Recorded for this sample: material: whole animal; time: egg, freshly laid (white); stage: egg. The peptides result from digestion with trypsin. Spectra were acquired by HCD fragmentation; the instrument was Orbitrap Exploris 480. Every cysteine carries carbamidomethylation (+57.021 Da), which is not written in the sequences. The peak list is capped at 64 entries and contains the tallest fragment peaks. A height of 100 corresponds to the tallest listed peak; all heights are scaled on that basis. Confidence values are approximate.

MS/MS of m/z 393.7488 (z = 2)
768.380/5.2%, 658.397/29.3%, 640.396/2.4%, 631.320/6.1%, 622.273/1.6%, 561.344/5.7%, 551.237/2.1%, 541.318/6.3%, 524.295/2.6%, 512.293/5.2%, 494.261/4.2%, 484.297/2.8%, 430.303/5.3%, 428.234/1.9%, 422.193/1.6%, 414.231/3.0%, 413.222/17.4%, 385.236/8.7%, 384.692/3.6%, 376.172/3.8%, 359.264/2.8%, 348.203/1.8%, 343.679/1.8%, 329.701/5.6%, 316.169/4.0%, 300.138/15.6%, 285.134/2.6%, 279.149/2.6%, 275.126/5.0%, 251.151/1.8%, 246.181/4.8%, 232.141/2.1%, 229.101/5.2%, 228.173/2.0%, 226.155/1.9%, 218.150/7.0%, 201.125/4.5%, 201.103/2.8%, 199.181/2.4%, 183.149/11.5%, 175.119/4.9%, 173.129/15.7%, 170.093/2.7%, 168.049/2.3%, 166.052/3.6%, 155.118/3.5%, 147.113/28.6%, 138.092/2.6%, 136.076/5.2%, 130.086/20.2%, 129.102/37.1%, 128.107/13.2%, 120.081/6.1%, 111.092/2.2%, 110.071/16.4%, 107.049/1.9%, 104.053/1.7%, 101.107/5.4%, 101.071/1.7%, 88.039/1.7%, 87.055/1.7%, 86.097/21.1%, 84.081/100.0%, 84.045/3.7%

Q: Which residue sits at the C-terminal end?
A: Lysine, i.e. K.

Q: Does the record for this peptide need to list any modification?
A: Negative.

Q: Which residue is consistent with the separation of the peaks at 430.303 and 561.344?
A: That is a gap of 131.041, so it matches methionine (M) (residue mass 131.040).

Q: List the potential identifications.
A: {"KPMALVK": 0.99}

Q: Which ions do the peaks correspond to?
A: K-NH3 immonium at 84.081, L/I immonium at 86.097, a1 at 101.107, M immonium at 104.053, y1-H2O at 129.102, y1-NH3 at 130.086, y1 at 147.113, b2 at 226.155, y2-H2O at 228.173, y2 at 246.181, internal PMA at 300.138, internal MAL at 316.169, y6^2 at 329.701, y3 at 359.264, precursor-NH3^2 at 385.236, internal PMAL at 413.222, b4 at 428.234, y4 at 430.303, internal PMALV at 512.293, b5-NH3 at 524.295, b5 at 541.318, y5 at 561.344, y6 at 658.397

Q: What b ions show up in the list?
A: b2, b4 and b5.

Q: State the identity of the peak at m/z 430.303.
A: The peak at m/z 430.303 belongs to y4, i.e. the last 4 residues (ALVK), charge 1+.

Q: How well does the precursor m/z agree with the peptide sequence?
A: Error -0.4 ppm vs. calculated m/z 393.7489.